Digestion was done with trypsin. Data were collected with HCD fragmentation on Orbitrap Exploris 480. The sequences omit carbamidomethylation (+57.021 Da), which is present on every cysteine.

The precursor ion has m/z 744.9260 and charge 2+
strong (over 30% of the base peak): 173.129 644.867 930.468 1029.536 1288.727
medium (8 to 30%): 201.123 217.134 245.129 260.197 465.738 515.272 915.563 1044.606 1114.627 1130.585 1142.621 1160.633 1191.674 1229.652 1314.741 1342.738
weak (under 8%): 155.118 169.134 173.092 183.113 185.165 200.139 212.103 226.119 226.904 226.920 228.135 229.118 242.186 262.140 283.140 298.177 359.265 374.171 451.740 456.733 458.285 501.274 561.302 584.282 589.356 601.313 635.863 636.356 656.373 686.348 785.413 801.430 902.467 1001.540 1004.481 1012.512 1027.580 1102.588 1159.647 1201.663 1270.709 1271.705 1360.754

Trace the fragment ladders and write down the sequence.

With m/z 744.9260 and charge 2+, the precursor has a neutral mass of 1487.837 Da.

The y series is read from the C-terminus and starts from water plus a proton (19.018):
y2 260.197: +241.179 = perhaps K + L/I (order unknown)
y3 359.265: +99.068 = V
y5 589.356: +230.091 = perhaps E + T, or M + V (order unknown)
y 915.563: +326.207 = a stretch of undetermined residues
y 1044.606: +129.043 = E
y 1191.674: +147.068 = F
y 1288.727: +97.053 = P
MH+ exceeds the last y ion by 200.12, corresponding to perhaps L/I + S, or T + V (order unknown)

b series, reading in from the N-terminus, initial value a proton (1.007):
b2 201.123: +200.116 = perhaps L/I + S, or T + V (order unknown)
b3 298.177: +97.054 = P
b 801.430: +503.253 = a stretch of undetermined residues
b 1001.540: +200.110 = perhaps L/I + S, or T + V (order unknown)
b 1130.585: +129.045 = E
b 1229.652: +99.067 = V
b 1342.738: +113.086 = L/I
MH+ minus water minus the last b ion: 128.10 = K

The complement of y 915.563 lies 227.14 from b 801.430: perhaps A + R, or L/I + N, or Q + V (order unknown)
The complement of y 589.356 lies 99.07 from b 801.430: V
The complement of y 589.356 lies 101.04 from b 1001.540: T

These singly charged ions give only part of the sequence: <gap 200.116>PFE<gap 227.14>VTEVLK. I and L are not distinguished.

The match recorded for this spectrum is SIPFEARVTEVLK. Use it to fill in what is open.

200.116: SI, 200.116 by calculation
227.14: AR, 227.138 by calculation
Whole peptide: calculated 1487.835 Da, measured 1487.837.

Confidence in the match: 0.99
Identified fragments:
173.129  a2
644.867  y11²⁺
1288.727  y11
260.197  y2
1130.585  b10
1229.652  b11
1191.674  y10
217.134  internal PF-CO
201.123  b2
1314.741  a12
915.563  y8
1342.738  b12
245.129  internal PF
1044.606  y9
359.265  y3
1001.540  b9
636.356  y11-NH3²⁺
1201.663  a11
374.171  internal PFE
242.186  y2-H2O
1271.705  y11-NH3
1102.588  a10
501.274  b9²⁺
1270.709  y11-H2O
801.430  b7
458.285  y8²⁺
635.863  y11-H2O²⁺
589.356  y5
601.313  internal PFEAR
183.113  b2-H2O
229.118  internal EV
1027.580  y9-NH3
298.177  b3